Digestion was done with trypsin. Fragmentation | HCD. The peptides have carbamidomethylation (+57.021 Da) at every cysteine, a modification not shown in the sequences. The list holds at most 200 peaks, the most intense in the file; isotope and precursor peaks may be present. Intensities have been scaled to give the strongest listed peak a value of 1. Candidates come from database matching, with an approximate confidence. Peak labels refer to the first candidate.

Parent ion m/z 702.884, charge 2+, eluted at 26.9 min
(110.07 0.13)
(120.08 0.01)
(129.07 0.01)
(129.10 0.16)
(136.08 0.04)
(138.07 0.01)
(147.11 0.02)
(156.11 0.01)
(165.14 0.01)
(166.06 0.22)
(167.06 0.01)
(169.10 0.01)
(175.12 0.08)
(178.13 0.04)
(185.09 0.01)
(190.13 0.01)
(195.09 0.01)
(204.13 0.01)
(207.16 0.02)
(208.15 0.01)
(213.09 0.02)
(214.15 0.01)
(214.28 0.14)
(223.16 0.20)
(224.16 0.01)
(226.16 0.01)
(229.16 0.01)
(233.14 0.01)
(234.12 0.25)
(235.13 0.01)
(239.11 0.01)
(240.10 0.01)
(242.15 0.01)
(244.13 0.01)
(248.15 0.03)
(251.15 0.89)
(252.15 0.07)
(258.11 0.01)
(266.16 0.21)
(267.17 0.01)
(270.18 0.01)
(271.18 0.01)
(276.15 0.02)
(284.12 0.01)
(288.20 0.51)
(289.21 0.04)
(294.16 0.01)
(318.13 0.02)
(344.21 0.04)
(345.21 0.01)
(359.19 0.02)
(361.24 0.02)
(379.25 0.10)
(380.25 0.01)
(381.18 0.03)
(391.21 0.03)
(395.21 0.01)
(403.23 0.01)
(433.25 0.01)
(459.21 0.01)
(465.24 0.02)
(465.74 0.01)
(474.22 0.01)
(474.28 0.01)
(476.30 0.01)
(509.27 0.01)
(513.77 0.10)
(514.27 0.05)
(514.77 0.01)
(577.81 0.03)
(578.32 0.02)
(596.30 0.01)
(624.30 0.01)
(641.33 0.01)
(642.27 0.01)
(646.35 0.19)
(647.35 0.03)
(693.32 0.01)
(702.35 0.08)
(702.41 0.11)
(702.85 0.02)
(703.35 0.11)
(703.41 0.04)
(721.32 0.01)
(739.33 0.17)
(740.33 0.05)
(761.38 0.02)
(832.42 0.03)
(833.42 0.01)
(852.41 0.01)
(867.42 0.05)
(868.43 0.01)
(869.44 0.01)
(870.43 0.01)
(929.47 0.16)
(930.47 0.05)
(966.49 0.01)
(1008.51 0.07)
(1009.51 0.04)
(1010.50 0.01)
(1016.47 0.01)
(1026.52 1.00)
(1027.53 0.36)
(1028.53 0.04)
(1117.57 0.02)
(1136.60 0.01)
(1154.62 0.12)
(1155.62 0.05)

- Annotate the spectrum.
  175.12 is y1 +R | 288.20 is y2 +L | 403.23 is y3 +D | 646.35 is y6 +SGV | 761.38 is y7 +D | 832.42 is y8 +A | 929.47 is y9 +P | 465.24 is y9++ | 1026.52 is y10 +P | 513.77 is y10++ | 1154.62 is y11 +K | 577.81 is y11++ | 251.15 is b2 +LH | 379.25 is b3 +K | 476.30 is b4 +P | 1117.57 is b11 | 271.18 is y2-NH3 | 1008.51 is y10-H2O | 1136.60 is y11-H2O | 233.14 is b2-H2O | 361.24 is b3-H2O | 223.16 is a2 | 169.10 is internal PA | 226.16 is internal KP | 244.13 is internal SGV | 266.16 is internal HK | 284.12 is internal PAD | 381.18 is internal PPAD | 110.07 is immonium H | 224.16 is a2 isotope | 252.15 is b2 isotope | 267.17 is internal HK isotope | 289.21 is y2 isotope | 380.25 is b3 isotope | 465.74 is y9++ isotope | 514.27 is y10++ isotope | 514.77 is y10++ 2nd isotope | 578.32 is y11++ isotope | 647.35 is y6 isotope | 833.42 is y8 isotope | 930.47 is y9 isotope | 1027.53 is y10 isotope | 1028.53 is y10 2nd isotope | 1155.62 is y11 isotope

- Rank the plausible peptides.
  LHKPPADSGVDLR
Estimated confidence: firm
Runners-up: none

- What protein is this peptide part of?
  Monocarboxylate transporter 4 (SLC16A3, O15427, Homo sapiens), residues 429 to 441.